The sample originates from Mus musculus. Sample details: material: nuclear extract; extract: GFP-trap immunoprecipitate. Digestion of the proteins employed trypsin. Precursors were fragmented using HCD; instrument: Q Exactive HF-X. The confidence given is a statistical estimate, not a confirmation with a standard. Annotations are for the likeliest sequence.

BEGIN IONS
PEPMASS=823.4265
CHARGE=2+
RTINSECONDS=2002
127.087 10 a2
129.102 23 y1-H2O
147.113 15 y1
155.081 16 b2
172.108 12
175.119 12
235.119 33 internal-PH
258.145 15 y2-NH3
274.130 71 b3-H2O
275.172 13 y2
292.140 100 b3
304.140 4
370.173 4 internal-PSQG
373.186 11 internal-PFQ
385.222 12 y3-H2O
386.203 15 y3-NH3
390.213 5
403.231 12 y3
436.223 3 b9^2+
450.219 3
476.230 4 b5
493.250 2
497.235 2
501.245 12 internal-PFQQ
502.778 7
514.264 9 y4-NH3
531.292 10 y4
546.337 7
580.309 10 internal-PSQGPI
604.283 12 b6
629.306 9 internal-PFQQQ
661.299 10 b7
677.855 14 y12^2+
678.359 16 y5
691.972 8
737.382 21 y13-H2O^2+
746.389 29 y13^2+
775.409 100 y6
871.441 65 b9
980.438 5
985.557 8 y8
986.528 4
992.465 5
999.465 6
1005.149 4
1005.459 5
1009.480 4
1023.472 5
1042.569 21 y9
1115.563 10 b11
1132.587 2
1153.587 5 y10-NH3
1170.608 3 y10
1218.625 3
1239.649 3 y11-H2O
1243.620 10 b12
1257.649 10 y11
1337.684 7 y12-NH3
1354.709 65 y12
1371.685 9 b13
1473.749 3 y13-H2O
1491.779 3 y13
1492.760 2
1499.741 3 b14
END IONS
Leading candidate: GPHPSQGPIPFQQQK 99%
Molecular formula: C74H112N22O21
Precursor mass error: +0.7 ppm
Protein match: pre-mRNA 3' end processing protein WDR33 (Wdr33, Q8K4P0)
Location: 886-900
Observed mass: 1644.838 Da
Stretches of unproven order: G1-P2, P8-I9